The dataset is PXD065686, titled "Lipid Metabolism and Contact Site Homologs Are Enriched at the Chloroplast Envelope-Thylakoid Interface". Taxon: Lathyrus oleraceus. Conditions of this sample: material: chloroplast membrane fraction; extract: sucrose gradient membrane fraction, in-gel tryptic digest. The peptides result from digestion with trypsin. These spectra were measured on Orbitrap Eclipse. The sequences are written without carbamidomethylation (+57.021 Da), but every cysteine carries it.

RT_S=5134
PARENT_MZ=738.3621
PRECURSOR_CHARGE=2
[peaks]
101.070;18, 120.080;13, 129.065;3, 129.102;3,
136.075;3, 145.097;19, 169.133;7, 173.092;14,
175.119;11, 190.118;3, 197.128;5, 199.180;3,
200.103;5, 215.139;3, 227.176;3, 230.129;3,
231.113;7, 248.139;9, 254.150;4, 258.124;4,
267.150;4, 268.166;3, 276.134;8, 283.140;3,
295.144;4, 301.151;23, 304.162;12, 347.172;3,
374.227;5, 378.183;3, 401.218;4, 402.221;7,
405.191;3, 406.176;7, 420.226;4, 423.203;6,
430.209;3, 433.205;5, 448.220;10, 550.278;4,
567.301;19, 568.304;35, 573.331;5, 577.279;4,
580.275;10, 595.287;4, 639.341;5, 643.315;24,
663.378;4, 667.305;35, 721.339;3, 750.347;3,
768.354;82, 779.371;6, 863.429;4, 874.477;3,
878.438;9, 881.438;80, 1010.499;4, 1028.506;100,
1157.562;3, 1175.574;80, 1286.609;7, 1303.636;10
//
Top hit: TAQFFLTSFEER
Certainty: 0.99
Precursor mass error: +0.3 ppm; Share of listed intensity explained: 80%; Bonds covered: 10 of 11; Protein's organism: Pisum sativum; Residues whose order the peaks leave open: T1-A2
Peak identities:
* 175.119 = y1
* 304.162 = y2
* 433.205 = y3
* 580.275 = y4
* 667.305 = y5
* 768.354 = y6
* 881.438 = y7
* 1028.506 = y8
* 1175.574 = y9
* 1303.636 = y10
* 173.092 = b2
* 301.151 = b3
* 448.220 = b4
* 595.287 = b5
* 750.347 = y6-H2O
* 863.429 = y7-H2O
* 1010.499 = y8-H2O
* 1157.562 = y9-H2O
* 1286.609 = y10-NH3
* 643.315 = y10-H2O++
* 283.140 = b3-H2O
* 430.209 = b4-H2O
* 577.279 = b5-H2O
* 878.438 = b8-H2O
* 145.097 = a2
* 420.226 = a4
* 197.128 = int(LT-H2O)
* 200.103 = int(AQ)
* 215.139 = int(LT)
* 248.139 = int(QF-CO)
* 267.150 = int(FF-CO)
* 276.134 = int(QF)
* 295.144 = int(FF)
* 347.172 = int(AQF)
* 423.203 = int(QFF)
* 101.070 = imm Q
* 120.080 = imm F